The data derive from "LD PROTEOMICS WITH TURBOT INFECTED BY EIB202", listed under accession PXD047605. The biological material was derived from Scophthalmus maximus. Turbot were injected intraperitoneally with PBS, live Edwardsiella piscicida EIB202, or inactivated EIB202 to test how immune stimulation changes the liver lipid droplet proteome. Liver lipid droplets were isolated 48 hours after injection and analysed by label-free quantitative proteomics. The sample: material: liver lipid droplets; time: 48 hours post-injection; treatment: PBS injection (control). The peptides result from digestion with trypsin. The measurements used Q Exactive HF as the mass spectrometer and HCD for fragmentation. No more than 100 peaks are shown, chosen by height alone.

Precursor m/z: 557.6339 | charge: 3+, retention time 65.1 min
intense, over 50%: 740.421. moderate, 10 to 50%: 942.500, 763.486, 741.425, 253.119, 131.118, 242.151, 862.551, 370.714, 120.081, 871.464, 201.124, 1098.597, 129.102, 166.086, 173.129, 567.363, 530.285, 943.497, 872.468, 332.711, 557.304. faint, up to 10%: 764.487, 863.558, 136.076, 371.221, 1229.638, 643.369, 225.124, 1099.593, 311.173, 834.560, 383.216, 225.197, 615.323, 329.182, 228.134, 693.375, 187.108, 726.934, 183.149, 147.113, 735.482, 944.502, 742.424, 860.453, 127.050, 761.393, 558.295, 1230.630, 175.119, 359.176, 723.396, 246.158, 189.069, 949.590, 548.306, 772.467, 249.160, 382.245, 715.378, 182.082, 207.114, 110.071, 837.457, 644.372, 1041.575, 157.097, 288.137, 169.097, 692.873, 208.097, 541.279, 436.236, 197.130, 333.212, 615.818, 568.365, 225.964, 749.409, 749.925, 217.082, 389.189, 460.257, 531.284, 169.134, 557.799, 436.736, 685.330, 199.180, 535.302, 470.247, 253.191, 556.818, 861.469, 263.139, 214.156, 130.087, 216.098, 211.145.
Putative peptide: LQSIMGVAMPLFHAR - firm
Share of listed intensity explained: 57%; Backbone bonds with an ion: 13 of 14; Precursor neutral mass: 1669.880 Da; Stretches of unproven order: L1-Q2
Peak identities: y6 740.421, y8 942.500, y6 isotope 741.425, b2 242.151, y6++ 370.714, immonium F 120.081, y7 871.464, int SI 201.124, y10 1098.597, int GV-CO 129.102, int SI-CO 173.129, y4 530.285, y8 isotope 943.497, y7 isotope 872.468, y11 1229.638, y5 643.369, b2-NH3 225.124, y10 isotope 1099.593, b3-H2O 311.173, y3 383.216, y11++ 615.323, b3 329.182, int GVA 228.134, int PL-CO 183.149, y8 2nd isotope 944.502, y6 2nd isotope 742.424, y1 175.119, int MGVA 359.176, y6-NH3 723.396, y2 246.158, int MG 189.069, y13++ 715.378, immonium H 110.071, y5 isotope 644.372, y9 1041.575, int GV 157.097, int MGV 288.137, y10-NH3++ 541.279, y7++ 436.236, int SIMG 389.189, y4 isotope 531.284, y7++ isotope 436.736, a2 214.156, int QS 216.098, int PL 211.145